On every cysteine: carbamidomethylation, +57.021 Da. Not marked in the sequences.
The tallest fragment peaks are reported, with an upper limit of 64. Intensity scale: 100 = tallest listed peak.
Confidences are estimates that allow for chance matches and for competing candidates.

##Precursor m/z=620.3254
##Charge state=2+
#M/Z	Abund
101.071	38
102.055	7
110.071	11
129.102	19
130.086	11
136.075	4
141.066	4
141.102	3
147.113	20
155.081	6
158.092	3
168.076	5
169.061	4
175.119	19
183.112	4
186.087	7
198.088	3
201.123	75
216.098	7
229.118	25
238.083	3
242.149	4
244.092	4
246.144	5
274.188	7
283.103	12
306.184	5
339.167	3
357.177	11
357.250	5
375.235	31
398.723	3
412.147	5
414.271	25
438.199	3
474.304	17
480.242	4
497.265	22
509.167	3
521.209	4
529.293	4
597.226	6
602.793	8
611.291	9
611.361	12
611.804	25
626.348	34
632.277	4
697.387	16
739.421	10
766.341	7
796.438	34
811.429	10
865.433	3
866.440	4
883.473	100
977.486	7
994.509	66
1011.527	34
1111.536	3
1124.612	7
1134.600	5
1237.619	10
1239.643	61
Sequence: DLQSGQHVTVR 0.99
Modified residues: none
Formula: C51H86N18O18
Calculated mass: 1238.6367 Da
Mass error: -0.4 ppm
Intensity explained: 70%
From protein: Vesicle-fusing ATPase (nsfa, A0A8M9PEX3)
Protein positions: 28-38
Protein's organism: Danio rerio
Precursor neutral mass: 1238.636 Da
Order taken from the database: none
Fragment assignments:
175.12	y1
274.19	y2
375.24	y3
474.30	y4
611.36	y5
306.18	y5^2
739.42	y6
796.44	y7
398.72	y7^2
883.47	y8
1011.53	y9
1124.61	y10
229.12	b2
357.18	b3
766.34	b7
158.09	y1-NH3
866.44	y8-NH3
994.51	y9-NH3
497.27	y9-H2O^2
339.17	b3-H2O
201.12	a2
611.80	parent-NH3^2
1239.64	parent
186.09	internal GQ
198.09	internal QS-H2O
216.10	internal QS
242.15	internal LQ
101.07	imm. Q
110.07	imm. H

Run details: Taxonomy: Danio rerio. Sample details: material: larval heads. Enzymatic digestion was performed using trypsin. Instrument of acquisition: Q Exactive. Peaks come from MaxQuant's processed lists, in which most multiply charged fragments are given as 1+.